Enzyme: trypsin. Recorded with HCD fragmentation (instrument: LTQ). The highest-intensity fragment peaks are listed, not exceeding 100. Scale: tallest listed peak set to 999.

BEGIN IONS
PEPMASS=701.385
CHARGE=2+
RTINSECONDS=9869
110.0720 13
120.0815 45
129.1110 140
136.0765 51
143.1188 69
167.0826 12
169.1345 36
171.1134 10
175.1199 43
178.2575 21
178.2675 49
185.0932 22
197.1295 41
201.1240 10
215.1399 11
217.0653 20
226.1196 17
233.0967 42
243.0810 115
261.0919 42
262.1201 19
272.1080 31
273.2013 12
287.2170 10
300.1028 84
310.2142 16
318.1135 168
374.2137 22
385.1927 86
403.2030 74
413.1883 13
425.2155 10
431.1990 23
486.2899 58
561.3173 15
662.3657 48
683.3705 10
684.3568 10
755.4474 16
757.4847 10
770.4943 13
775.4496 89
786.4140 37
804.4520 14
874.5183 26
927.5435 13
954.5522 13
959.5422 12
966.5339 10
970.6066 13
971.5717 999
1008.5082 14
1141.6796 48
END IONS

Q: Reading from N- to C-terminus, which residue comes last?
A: R = arginine.

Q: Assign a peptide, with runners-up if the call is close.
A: EMGIPVITWTVR (almost certain)

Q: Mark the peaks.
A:
GI-CO internal	143.12
PV-CO internal	169.13
GI internal	171.11
y1	175.12
PV internal	197.13
TV internal	201.12
IT internal	215.14
a2	233.10
b2-H2O	243.08
b2	261.09
b3-H2O	300.10
IPV internal	310.21
b3	318.11
a4	403.20
b4-H2O	413.19
b4	431.20
y8^2	486.29
y4	561.32
y5	662.37
y6	775.45
y7	874.52
y8-NH3	954.55
y8	971.57
y10	1141.68

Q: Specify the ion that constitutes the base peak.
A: Assignment for m/z 971.5717: y8, i.e. the last 8 residues (PVITWTVR), charge 1+.